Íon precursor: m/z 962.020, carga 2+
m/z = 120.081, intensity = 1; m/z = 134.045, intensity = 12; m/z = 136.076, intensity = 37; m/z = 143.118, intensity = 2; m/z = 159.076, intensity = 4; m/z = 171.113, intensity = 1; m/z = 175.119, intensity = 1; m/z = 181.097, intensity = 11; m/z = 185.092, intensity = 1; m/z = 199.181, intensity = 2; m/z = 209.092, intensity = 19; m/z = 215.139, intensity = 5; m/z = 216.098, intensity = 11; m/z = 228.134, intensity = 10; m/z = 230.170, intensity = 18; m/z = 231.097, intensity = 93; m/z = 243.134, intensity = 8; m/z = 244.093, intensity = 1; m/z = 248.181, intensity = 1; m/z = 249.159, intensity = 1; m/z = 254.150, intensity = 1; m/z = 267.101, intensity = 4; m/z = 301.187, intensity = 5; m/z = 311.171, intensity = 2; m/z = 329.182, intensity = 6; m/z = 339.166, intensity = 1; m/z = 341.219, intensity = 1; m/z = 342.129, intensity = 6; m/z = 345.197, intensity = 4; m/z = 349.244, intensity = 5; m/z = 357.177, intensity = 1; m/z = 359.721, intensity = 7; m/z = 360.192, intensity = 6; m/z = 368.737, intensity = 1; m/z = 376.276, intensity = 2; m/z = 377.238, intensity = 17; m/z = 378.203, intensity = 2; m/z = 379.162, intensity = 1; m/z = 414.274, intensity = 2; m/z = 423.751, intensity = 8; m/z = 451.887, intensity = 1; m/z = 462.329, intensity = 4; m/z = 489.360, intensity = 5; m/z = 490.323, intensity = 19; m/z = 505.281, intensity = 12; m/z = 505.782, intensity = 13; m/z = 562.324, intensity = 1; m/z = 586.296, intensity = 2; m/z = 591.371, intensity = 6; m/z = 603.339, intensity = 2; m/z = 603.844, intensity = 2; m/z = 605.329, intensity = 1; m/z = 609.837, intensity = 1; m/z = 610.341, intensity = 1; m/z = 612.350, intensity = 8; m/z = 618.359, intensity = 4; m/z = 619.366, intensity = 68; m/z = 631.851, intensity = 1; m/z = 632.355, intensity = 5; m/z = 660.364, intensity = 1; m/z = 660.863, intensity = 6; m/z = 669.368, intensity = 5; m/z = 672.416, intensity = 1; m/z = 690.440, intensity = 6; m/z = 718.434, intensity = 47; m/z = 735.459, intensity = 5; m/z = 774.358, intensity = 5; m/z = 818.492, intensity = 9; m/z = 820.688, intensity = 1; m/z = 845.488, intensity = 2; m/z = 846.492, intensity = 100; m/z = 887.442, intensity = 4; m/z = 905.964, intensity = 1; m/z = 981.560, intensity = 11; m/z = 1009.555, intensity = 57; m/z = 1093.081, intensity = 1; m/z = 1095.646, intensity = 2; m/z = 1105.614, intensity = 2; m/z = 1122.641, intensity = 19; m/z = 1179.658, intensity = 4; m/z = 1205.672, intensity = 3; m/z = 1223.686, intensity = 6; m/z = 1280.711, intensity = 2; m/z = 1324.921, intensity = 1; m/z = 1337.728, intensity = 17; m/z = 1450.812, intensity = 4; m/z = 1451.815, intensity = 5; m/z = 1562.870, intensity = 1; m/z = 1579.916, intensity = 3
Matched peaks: 134.045 is y1 +D, 231.097 is y2 +P, 377.238 is b1 +[TMT6plex]-F, 490.323 is b2 +L, 619.366 is b3 +E, 718.434 is b4 +V, 846.492 is b5 +Q, 1009.555 is b6 +Y, 1122.641 is b7 +L, 1223.686 is b8 +T, 1280.711 is b9 +G, 1337.728 is b10 +G, 1450.812 is b11 +L, 342.129 is y3-H2O, 1105.614 is b7-NH3, 1205.672 is b8-H2O, 349.244 is a1, 462.329 is a2, 591.371 is a3, 690.440 is a4, 818.492 is a5, 981.560 is a6, 143.118 is GL-CO internal, 159.076 is TG internal, 171.113 is GL internal, 215.139 is LT internal, 216.098 is TGG internal, 228.134 is VQ internal, 243.134 is LE internal, 329.182 is LTGG internal, 339.166 is EVQ-H2O internal, 341.219 is GGLI internal, 357.177 is EVQ internal, 360.192 is YLT-H2O internal, 378.203 is YLT internal, 120.081 is F immonium, 136.076 is Y immonium, 230.170 is whole tag, 1451.815 is b11 isotope
Putative IDs:
* [TMT6plex]-FLEVQYLTGGLIEPD (very high, 99%)
Chemical formula: C87[13C]4H140N17[15N]O27
Theoretical neutral mass: 1922.0240 Da
Matched intensity: 78%
Source protein: Plectin (PLEC, Q15149)
Position in protein: 4524-4538
Protein's organism: Homo sapiens
Precursor neutral mass: 1922.025 Da
Specificity: one end was not made by the enzyme
Order taken from the database: I12-E13

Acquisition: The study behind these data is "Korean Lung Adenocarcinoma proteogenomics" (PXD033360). Species: Homo sapiens. The sample: material: lung tissue; clinical group: never-smoker lung adenocarcinoma without EGFR or ALK alteration; extract: tryptic peptides, high-pH reversed-phase fraction, global proteome; fraction: 5. The proteins were cleaved with trypsin. Instrument used: Q Exactive. Fragmentation used: HCD.